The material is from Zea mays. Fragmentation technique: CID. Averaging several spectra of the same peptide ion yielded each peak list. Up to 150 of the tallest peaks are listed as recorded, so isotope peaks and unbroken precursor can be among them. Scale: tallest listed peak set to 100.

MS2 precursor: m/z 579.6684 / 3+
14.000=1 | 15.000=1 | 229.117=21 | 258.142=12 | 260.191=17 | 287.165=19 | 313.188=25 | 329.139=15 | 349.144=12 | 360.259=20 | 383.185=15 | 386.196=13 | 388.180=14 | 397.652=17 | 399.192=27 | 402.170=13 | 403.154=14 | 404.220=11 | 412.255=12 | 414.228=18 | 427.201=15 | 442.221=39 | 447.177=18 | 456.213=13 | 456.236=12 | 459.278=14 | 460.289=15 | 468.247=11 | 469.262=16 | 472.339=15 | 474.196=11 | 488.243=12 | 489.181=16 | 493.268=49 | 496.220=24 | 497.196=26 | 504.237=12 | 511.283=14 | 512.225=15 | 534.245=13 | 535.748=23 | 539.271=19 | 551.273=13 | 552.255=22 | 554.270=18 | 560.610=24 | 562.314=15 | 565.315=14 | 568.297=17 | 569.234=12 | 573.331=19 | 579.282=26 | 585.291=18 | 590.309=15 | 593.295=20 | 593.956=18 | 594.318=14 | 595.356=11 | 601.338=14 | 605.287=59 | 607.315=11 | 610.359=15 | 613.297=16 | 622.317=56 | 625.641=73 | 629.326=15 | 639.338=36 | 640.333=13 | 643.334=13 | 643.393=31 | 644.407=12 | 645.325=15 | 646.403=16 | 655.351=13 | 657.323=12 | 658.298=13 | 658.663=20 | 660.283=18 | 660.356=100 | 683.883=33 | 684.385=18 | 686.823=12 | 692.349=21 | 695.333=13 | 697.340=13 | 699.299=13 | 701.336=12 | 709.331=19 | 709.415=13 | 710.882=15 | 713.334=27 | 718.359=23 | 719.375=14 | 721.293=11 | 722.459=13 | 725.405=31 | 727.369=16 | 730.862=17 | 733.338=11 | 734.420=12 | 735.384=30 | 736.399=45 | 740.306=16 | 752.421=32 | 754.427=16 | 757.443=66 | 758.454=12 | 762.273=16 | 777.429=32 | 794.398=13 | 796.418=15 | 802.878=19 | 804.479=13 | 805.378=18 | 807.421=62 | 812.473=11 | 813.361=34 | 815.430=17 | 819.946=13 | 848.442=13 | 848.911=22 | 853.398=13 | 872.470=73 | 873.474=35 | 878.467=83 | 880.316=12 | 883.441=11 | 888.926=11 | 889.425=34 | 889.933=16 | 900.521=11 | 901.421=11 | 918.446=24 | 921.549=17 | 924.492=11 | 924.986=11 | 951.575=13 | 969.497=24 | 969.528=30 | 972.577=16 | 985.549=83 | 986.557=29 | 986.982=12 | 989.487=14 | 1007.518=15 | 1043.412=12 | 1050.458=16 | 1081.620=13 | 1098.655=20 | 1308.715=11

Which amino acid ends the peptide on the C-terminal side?
Lysine, K.

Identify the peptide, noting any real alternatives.
LASPAAQILDNGNLVLK
Probability: 99%
Other contenders: none close

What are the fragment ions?
y2 at 260.19; internal NGNL at 399.19; internal ILDN at 456.24; y4 at 472.34; y9++ at 493.27; b6 at 511.28; b7-NH3 at 622.32; b7 at 639.34; b7 13C at 640.33; y6 at 643.39; y6 13C at 644.41; b8-H2O at 734.42; b8-NH3 at 735.38; b8 at 752.42; y7 at 757.44; y7 13C at 758.45; y8 at 872.47; y8 13C at 873.47; y9 at 985.55; y9 13C at 986.56; y10-NH3 at 1081.62; y10 at 1098.66

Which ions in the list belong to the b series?
b6, b7 and b8.

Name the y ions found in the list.
y2, y4, y6, y7, y8, y9 and y10.

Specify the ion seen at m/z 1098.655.
You are looking at y10 at m/z 1098.655, which corresponds to the last 10 residues (ILDNGNLVLK), charge 1+.